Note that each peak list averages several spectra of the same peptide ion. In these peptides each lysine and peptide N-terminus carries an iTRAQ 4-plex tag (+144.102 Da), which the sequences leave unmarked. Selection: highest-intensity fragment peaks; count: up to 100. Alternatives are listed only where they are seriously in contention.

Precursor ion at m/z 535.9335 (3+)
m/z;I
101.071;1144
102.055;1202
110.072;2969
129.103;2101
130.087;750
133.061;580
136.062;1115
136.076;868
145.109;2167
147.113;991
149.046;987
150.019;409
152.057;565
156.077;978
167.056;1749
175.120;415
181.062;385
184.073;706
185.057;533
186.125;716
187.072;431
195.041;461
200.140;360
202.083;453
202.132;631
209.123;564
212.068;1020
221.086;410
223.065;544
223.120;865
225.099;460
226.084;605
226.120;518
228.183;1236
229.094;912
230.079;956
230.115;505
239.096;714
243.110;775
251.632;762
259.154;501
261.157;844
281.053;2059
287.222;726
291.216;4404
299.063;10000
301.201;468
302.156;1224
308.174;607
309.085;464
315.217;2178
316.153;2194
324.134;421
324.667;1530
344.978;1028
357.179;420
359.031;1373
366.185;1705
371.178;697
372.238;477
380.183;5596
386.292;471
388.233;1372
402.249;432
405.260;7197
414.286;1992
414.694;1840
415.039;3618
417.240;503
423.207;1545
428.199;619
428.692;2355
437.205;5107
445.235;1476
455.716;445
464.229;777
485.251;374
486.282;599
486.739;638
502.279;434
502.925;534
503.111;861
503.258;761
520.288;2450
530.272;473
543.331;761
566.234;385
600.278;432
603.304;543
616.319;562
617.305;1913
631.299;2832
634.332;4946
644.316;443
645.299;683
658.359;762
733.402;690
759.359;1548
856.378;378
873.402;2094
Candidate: YHGEQNVNDNK
Probability correct: 99%
PTMs: only the fixed ones; Molecular formula: C62[13C]6H104N20[15N]2O23; Theoretical neutral mass: 1604.7787 Da; Matched intensity: 50%; Stretches of unproven order: none
Interpreted peaks: 101.07 = Imm-Q, 102.06 = Imm-E, 110.07 = Imm-H, 136.08 = Imm-Y, 145.11 = cleaved tag, 187.07 = int GE, 202.08 = int ND-CO, 223.12 = b2(2+), 230.08 = int ND, 243.11 = int QN, 251.63 = b3(2+), 291.22 = y1, 308.17 = b1, 316.15 = b4(2+), 324.13 = int HGE, 371.18 = b5-H2O(2+), 380.18 = b5(2+), 388.23 = y2-NH3, 405.26 = y2, 417.24 = a2, 428.20 = b6-H2O(2+), 428.69 = b6-NH3(2+), 437.21 = b6(2+), 445.24 = b2, 486.74 = b7(2+), 502.28 = y3-H2O, 503.26 = y3-NH3, 520.29 = y3, 603.30 = a4, 616.32 = y4-H2O, 617.31 = y4-NH3, 631.30 = b4, 634.33 = y4, 733.40 = y5, 759.36 = b5, 856.38 = b6-NH3, 873.40 = b6

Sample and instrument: Species: Plasmodium falciparum. Fragmentation = HCD.